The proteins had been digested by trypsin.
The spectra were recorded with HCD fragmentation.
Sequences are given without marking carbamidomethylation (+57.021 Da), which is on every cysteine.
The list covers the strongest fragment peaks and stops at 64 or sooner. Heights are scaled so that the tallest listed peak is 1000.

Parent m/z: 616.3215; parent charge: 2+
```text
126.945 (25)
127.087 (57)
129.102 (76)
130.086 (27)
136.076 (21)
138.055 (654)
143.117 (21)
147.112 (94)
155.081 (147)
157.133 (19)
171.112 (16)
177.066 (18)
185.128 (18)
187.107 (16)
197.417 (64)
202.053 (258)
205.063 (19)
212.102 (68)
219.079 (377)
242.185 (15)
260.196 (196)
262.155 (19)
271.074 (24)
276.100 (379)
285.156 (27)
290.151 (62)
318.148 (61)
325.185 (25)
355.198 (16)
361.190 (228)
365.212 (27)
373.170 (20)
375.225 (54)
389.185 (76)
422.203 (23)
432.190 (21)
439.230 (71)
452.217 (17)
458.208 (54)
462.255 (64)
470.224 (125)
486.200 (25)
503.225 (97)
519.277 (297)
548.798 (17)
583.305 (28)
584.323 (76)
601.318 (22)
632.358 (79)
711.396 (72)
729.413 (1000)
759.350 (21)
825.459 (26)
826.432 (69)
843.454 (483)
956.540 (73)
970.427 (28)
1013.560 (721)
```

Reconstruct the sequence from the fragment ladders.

Precursor m/z 616.3215, charge 2+, neutral mass 1230.628 Da.

We read the y series from the C-terminus, starting from water plus a proton (19.018):
y1 147.112: +128.094 = K
y2 260.196: +113.084 = L/I
y3 375.225: +115.029 = D
y4 462.255: +87.030 = S
y5 519.277: +57.022 = G
y6 632.358: +113.081 = L/I
y7 729.413: +97.055 = P
y8 843.454: +114.041 = N
y9 956.540: +113.086 = L/I
y10 1013.560: +57.020 = G
Step from the last y ion to MH+: 218.08 = possibly A + M(+15.99), or M + S

The b ladder begins at 1.007 (a proton) and is read from the N-terminus:
b2 219.079: +218.072 = possibly A + M(+15.99), or M + S
b3 276.100: +57.021 = G
b4 389.185: +113.085 = L/I
b5 503.225: +114.040 = N

Together the steps give <gap 218.072>GLNPLGSDLK, with each open stretch written as its mass. I and L are not distinguished.

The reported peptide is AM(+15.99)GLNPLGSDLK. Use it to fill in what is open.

- AM(+15.99): calculated 218.073, observed 218.072
Calculated mass 1230.628 Da; observed 1230.628 Da.

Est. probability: 0.99
Peak assignments: y1-H2O (129.102); y1-NH3 (130.086); int(GL-CO) (143.117); y1 (147.112); b2-CH4SO (155.081); int(GL) (171.112); int(M(+15.99)G) (205.063); b3-CH4SO (212.102); b2 (219.079); y2-H2O (242.185); y2 (260.196); b3 (276.100); int(GLN) (285.156); int(M(+15.99)GL) (318.148); b4-CH4SO (325.185); int(PLGS) (355.198); a4 (361.190); y7^2+ (365.212); int(LGSD) (373.170); y3 (375.225); b4 (389.185); int(M(+15.99)GLN) (432.190); b5-CH4SO (439.230); y4 (462.255); int(PLGSD) (470.224); b5-NH3 (486.200); b5 (503.225); y5 (519.277); int(PLGSDL) (583.305); parent-CH4SO^2+ (584.323); y6 (632.358); y7-H2O (711.396); y7 (729.413); y8-NH3 (826.432); y8 (843.454); y9 (956.540); y10 (1013.560)